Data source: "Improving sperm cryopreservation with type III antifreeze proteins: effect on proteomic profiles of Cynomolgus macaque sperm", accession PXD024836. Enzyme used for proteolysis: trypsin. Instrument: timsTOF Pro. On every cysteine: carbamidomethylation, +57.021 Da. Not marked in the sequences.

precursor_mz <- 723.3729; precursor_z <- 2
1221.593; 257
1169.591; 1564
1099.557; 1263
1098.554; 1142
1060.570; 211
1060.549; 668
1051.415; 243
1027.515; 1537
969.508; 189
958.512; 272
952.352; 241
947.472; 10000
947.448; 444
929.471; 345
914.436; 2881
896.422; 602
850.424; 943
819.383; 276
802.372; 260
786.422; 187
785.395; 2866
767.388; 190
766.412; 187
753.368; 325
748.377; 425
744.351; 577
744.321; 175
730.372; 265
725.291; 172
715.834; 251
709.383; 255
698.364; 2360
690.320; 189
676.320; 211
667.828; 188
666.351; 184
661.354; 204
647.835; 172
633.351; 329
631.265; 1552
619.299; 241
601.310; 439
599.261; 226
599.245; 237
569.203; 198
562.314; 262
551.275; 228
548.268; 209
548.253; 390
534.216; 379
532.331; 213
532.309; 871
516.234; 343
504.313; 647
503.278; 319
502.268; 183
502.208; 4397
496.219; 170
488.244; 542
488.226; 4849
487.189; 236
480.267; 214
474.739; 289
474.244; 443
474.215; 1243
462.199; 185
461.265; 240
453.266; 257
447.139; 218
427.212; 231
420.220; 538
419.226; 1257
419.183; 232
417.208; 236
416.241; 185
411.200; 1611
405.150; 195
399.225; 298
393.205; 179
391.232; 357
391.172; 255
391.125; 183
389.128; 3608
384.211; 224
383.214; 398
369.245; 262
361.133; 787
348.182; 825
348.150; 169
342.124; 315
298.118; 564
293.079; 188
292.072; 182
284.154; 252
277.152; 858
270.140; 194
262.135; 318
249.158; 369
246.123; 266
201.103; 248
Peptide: YLAALESPIPEDK, confident, 99%
Modified residues: none
Molecular formula: C66H104N14O22
Intensity explained: 40%
Order not shown by the fragments: Y1-L2, D12-K13
Fragment matches: y2 262.135, y3 391.172, y4 488.226, y5 601.310, y6 698.364, y7 785.395, y7²⁺ 393.205, y8 914.436, y9 1027.515, y10 1098.554, y11 1169.591, b2 277.152, b3 348.182, b4 419.226, b5 532.309, b6 661.354, b7 748.377, b9 958.512, y7-H2O 767.388, y8-H2O 896.422, b7-H2O 730.372, a2 249.158, a4 391.232, a5 504.313, a6 633.351, internal-PED 342.124, internal-LAAL 369.245, internal-LESP 427.212, y10 iso1 1099.557